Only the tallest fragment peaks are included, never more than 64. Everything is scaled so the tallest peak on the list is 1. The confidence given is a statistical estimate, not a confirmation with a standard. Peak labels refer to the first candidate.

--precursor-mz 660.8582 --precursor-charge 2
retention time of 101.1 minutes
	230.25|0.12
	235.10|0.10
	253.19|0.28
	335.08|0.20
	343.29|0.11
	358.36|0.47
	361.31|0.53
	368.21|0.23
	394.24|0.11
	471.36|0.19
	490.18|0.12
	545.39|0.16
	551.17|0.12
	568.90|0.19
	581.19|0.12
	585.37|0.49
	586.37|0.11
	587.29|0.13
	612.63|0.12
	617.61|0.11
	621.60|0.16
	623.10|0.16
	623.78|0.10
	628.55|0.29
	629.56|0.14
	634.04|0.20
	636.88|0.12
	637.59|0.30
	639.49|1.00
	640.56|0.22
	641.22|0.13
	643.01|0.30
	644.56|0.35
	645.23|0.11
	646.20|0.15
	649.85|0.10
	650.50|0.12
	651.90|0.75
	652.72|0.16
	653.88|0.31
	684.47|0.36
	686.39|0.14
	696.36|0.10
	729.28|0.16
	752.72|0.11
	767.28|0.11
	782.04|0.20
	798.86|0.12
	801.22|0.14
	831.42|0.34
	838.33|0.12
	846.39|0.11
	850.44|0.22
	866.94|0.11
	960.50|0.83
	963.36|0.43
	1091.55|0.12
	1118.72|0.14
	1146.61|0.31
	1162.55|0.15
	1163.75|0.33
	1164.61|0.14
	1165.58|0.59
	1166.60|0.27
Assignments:
* 361.31 = y(3)
* 490.18 = y(4)
* 637.59 = y(5)
* 850.44 = y(7)
* 963.36 = y(8)
* 358.36 = b(1)
* 471.36 = b(2)
* 585.37 = b(3)
* 684.47 = b(4)
* 831.42 = b(5)
* 960.50 = b(6)
* 1146.61 = b(8)
* 343.29 = y(3)-H2O
* 651.90 = p-H2O 2+
* 586.37 = b(3) 13C
Peptide candidates:
* [TMT6plex]-QLNVFEGER 99%
PTMs: a TMT 6/10/11-plex tag on the N-terminus
Formula: C55[13C]4H94N15[15N]O18
Monoisotopic mass: 1319.7037 Da
Mass error: -1.4 ppm
Precursor neutral mass: 1319.702 Da

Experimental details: The digestion used trypsin. These are CID spectra acquired on Orbitrap Fusion Lumos. Fragments were measured at unit resolution, so match them within 0.5 m/z.